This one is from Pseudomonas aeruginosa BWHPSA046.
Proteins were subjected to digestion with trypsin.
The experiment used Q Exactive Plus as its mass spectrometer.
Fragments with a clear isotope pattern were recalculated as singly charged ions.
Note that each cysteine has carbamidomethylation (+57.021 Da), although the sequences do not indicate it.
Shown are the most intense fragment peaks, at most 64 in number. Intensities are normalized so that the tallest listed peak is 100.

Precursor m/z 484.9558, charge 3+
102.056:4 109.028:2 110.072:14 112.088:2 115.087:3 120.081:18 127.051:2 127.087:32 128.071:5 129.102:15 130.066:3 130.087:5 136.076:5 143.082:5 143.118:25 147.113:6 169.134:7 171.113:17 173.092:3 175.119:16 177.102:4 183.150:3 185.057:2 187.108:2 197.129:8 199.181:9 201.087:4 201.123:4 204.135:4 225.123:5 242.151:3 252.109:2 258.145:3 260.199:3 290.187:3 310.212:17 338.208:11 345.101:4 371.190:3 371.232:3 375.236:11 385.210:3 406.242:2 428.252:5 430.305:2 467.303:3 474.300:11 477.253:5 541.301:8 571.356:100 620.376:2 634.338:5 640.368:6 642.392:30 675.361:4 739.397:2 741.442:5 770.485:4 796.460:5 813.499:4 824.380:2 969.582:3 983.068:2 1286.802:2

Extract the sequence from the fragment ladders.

Precursor m/z 484.9558 at 3+ works out to 1451.846 Da neutral mass.

y fragments, read from the C-terminus, starting with one water and one proton (19.018):
y1 175.119: +156.101 = R
y3 375.236: +200.117 = a gap consistent with L/I + S, or T + V
y4 474.300: +99.064 = V
y5 571.356: +97.056 = P
y6 642.392: +71.036 = A
y7 813.499: +171.107 = K(+43.01)
y? 969.582: +156.083 = a gap consistent with R, or G + V
From the last y ion to the intact peptide (MH+): 483.27 = a gap of unknown composition

b ions in order from the N-terminus, measured from a proton (1.007):
b2 171.113: +170.106 = a gap consistent with A + V, or G + L/I
b3 242.151: +71.038 = A
b4 371.190: +129.039 = E
b6 541.301: +170.111 = a gap consistent with A + V, or G + L/I
b7 640.368: +99.067 = V

Between the cleavages of b 371.190 and y 969.582, by the precursor mass: 113.09 = L/I
Between the cleavages of b 541.301 and y 969.582, by the precursor mass: 57.02 = G

Together the steps give {170.106}AELGVK[Carbamyl]APV{200.117}R, with each open stretch written as its mass. Read L as L or I.

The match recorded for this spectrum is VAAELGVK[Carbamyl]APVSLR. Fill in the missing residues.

170.106 = VA (calculated 170.106)
200.117 = SL (calculated 200.116)
Calculated mass 1451.846 Da; observed 1451.846 Da.

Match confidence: fairly high
Fragment ions: 102.056 = E immonium; 112.088 = R-17 immonium; 115.087 = int AA-28; 143.082 = int AA; 143.118 = a2; 169.134 = int PV-28; 171.113 = b2; 173.092 = int AE-28; 175.119 = y1; 187.108 = int VS; 197.129 = int PV; 201.087 = int AE; 201.123 = int SL; 242.151 = b3; 371.190 = b4; 375.236 = y3; 385.210 = int AAEL; 406.242 = b8^2+; 428.252 = y12^3+; 474.300 = y4; 541.301 = b6; 571.356 = y5; 640.368 = b7; 642.392 = y6; 796.460 = y7-17; 813.499 = y7; 969.582 = y9